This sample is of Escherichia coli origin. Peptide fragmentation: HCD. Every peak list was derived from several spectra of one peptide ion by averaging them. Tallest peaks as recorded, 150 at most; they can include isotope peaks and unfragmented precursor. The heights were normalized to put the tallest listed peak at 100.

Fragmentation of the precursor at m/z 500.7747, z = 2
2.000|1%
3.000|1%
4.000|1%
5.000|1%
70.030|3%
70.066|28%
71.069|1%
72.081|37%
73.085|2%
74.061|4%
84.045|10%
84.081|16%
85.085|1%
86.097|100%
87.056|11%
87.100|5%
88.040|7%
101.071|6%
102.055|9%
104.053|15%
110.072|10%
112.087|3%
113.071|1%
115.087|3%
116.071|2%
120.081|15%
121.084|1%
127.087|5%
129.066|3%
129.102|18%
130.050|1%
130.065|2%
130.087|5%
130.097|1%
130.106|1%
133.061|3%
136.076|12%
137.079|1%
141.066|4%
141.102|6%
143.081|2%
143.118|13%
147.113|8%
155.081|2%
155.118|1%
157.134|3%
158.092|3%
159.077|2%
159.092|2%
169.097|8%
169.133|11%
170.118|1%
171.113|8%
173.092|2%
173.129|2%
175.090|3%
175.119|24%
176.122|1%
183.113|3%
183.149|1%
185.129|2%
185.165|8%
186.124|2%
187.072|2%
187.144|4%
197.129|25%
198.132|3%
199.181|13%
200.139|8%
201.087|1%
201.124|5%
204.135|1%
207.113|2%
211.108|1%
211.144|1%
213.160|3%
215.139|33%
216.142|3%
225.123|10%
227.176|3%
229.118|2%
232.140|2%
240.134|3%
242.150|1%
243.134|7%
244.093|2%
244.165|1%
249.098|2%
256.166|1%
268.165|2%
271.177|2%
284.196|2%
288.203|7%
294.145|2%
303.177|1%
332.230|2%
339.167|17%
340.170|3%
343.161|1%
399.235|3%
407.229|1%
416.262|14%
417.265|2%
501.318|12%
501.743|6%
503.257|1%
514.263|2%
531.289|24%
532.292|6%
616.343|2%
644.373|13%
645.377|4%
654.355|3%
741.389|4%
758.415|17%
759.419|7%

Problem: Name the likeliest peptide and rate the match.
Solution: ELNLDQIR, probability 0.99

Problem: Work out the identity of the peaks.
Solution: 84.045 [imm E-H2O]; 86.097 [imm L/I]; 87.056 [imm N]; 87.100 [imm L/I 13C]; 88.040 [imm D]; 101.071 [imm Q]; 102.055 [a1]; 112.087 [imm R-NH3]; 158.092 [y1-NH3]; 175.119 [y1]; 176.122 [y1 13C]; 201.124 [int. LD-CO]; 215.139 [a2]; 216.142 [a2 13C]; 225.123 [b2-H2O]; 229.118 [int. LD]; 242.150 [int. QI]; 243.134 [b2]; 244.093 [int. DQ]; 271.177 [y2-NH3]; 288.203 [y2]; 339.167 [b3-H2O]; 340.170 [b3-H2O 13C]; 343.161 [int. NLD]; 399.235 [y3-NH3]; 416.262 [y3]; 417.265 [y3 13C]; 514.263 [y4-NH3]; 531.289 [y4]; 532.292 [y4 13C]; 644.373 [y5]; 645.377 [y5 13C]; 741.389 [y6-NH3]; 758.415 [y6]; 759.419 [y6 13C]